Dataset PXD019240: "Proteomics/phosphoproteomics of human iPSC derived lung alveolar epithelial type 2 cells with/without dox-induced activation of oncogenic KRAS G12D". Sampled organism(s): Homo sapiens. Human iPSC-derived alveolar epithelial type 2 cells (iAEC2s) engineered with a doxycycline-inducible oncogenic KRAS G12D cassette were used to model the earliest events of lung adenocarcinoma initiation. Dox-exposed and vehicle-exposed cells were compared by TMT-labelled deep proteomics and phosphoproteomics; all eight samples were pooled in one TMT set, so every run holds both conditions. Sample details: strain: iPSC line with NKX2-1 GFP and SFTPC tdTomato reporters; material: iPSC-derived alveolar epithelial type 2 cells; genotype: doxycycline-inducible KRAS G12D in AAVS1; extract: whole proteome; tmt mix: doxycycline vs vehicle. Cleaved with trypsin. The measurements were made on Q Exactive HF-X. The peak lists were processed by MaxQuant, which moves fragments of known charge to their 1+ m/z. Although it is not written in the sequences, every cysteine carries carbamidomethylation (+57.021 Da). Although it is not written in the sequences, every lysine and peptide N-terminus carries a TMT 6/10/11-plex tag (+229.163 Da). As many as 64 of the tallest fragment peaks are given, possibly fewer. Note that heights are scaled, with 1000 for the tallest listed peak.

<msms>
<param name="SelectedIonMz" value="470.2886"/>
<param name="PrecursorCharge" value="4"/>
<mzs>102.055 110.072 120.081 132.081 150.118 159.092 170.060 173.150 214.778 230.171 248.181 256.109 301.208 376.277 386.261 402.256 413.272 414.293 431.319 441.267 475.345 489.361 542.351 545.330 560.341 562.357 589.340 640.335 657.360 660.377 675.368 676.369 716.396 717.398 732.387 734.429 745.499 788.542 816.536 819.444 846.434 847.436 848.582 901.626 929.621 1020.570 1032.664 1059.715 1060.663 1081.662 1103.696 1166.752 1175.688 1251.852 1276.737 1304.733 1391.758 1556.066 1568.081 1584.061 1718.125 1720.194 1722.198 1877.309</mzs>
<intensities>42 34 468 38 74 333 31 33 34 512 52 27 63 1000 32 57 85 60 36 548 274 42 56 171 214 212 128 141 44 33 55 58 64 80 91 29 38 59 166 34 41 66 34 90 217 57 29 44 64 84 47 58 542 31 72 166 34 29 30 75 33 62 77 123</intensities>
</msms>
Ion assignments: immonium E (102.055) | intact tag (230.171) | y1 (376.277) | y2 (475.345) | b3 (745.499) | a4 (788.542) | b4 (816.536) | a5 (901.626) | b5 (929.621) | a6 (1032.664) | b6 (1060.663) | b7 (1175.688) | a8 (1276.737) | b8 (1304.733)
Interpretation: GTKALMDEVVK [confident, 99%]
Chemical formula: C75[13C]12H151N16[15N]3O23S | Calculated mass: 1877.1265 Da | Mass error: -0.6 ppm | Species: Homo sapiens | Observed mass: 1877.125 Da | Order not fixed by the main ion series: G1-K3